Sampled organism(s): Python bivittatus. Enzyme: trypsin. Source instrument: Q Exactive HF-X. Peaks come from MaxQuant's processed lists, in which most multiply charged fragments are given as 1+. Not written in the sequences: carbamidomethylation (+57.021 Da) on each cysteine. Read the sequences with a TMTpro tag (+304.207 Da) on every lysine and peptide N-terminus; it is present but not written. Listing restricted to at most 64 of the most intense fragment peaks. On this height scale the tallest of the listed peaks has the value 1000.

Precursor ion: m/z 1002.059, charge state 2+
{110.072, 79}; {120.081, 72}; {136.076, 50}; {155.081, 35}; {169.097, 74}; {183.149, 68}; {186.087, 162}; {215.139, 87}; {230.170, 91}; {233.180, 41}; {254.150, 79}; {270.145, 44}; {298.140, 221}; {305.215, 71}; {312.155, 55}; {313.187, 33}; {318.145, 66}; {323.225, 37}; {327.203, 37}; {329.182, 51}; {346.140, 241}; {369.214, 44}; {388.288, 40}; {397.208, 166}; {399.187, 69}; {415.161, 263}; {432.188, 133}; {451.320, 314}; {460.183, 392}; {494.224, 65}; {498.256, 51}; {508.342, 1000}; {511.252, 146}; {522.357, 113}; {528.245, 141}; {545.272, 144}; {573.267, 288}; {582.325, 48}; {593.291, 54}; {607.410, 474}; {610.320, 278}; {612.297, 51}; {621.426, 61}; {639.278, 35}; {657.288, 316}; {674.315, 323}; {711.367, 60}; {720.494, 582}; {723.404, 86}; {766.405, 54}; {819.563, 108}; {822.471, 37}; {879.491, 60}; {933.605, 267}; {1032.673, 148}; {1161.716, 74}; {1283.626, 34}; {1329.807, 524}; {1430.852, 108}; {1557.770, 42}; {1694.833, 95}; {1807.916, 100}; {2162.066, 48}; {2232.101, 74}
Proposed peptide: no reliable match